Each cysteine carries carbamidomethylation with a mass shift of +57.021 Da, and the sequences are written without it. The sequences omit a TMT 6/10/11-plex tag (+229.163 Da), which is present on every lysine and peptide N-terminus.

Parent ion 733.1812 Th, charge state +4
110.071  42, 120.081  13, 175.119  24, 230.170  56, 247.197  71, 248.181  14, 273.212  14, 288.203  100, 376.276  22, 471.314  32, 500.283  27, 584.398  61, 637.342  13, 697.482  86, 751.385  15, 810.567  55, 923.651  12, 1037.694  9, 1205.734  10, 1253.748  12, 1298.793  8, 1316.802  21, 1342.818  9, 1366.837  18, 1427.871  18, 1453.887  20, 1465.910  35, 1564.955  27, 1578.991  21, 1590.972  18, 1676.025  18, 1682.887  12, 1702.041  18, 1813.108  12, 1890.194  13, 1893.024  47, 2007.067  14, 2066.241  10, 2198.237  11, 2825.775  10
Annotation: 175.119: y1, 288.203: y2, 500.283: y4, 637.342: y5, 751.385: y6, 1682.887: y12, 1893.024: y14, 2007.067: y15, 471.314: b2, 584.398: b3, 697.482: b4, 810.567: b5, 923.651: b6, 1037.694: b7, 2066.241: b14, 110.071: immonium H, 230.170: tag ion
Peptide call: LQLLLLNPLKEMSNINHPDIR
Estimated confidence: 99%
Close rivals: none close
Mods: only the fixed ones; Calculated monoisotopic mass: 2928.6989 Da; Mass error: -1.1 ppm; Explained intensity: 59%; Bonds covered: 13 of 20; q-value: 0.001; Measured neutral mass: 2928.696 Da

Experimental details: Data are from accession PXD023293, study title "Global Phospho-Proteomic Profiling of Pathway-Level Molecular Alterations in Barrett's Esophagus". Sampled organism(s): Homo sapiens. Digest: trypsin. Analysis was carried out on Q Exactive HF-X. Charge deconvolution was applied to those fragments whose charge was readable.